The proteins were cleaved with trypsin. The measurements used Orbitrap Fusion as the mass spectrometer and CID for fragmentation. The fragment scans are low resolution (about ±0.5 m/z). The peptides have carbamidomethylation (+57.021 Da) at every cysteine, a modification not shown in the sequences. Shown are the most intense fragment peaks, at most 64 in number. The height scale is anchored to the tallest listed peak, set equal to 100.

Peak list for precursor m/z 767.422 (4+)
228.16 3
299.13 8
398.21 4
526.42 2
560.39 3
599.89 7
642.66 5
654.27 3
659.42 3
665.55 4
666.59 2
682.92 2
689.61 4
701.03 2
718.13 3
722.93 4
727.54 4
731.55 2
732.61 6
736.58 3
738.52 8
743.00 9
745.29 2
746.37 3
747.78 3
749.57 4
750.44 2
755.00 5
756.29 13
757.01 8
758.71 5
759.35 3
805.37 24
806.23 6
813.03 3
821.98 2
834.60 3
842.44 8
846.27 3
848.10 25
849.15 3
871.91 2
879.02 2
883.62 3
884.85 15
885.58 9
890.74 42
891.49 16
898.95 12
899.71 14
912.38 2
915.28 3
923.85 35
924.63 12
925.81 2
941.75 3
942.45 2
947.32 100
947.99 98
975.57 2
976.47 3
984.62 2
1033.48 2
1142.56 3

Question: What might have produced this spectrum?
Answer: VQAVQQFGGNIKPEQLPANLFQEQARR (0.99)

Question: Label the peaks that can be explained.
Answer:
228.16	b2
299.13	b3
398.21	b4
526.42	b5
654.27	b6
659.42	y5
756.29	y20^3+
805.37	y21^3+
813.03	b15^2+
848.10	y22^3+
884.85	y23-H2O^3+ or y23-NH3^3+
890.74	y23^3+
898.95	y15^2+
923.85	y24^3+
947.32	y25^3+
1142.56	b11